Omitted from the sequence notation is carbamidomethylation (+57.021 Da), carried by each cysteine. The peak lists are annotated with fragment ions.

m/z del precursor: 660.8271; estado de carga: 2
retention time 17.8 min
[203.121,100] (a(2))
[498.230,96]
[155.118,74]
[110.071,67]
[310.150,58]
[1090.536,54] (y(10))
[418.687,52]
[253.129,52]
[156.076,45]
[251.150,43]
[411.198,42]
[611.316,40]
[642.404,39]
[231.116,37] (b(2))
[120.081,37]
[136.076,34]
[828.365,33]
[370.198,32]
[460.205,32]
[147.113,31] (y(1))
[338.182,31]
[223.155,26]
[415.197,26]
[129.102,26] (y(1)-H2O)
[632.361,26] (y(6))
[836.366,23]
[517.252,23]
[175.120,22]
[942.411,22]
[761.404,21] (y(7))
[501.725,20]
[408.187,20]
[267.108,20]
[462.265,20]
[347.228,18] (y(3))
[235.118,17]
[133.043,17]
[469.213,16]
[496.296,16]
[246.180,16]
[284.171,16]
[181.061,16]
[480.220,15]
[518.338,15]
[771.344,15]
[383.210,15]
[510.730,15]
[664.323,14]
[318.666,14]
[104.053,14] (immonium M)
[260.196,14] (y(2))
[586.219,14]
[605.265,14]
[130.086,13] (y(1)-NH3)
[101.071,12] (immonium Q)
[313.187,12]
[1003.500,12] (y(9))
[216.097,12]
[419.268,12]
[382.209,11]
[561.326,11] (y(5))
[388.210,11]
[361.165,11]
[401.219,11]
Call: VMSNQEAVDSIK (confident, 99%)
Molecular formula: C54H93N15O21S | Mass error: +0.4 ppm | Backbone bonds with an ion: 8 of 11 | Precursor neutral mass: 1319.640 Da

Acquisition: The sample comes from Arabidopsis thaliana. The study looks for proteins that interact with QQS in Arabidopsis anthers at flower stages 12-15. Anthers from plants overexpressing tagged QQS (35S:QQS-Flag or 35S:QQS-GFP) and from wild type were immunoprecipitated with anti-FLAG or anti-GFP and analysed by MS. Wild type serves as the background control for each tag. Sample conditions: material: anthers; time: flower stage 12-15; genotype: QQS overexpression (35S:QQS-Flag); extract: anti-FLAG immunoprecipitation. Peptides were generated by digestion with trypsin. Measured on LTQ (HCD).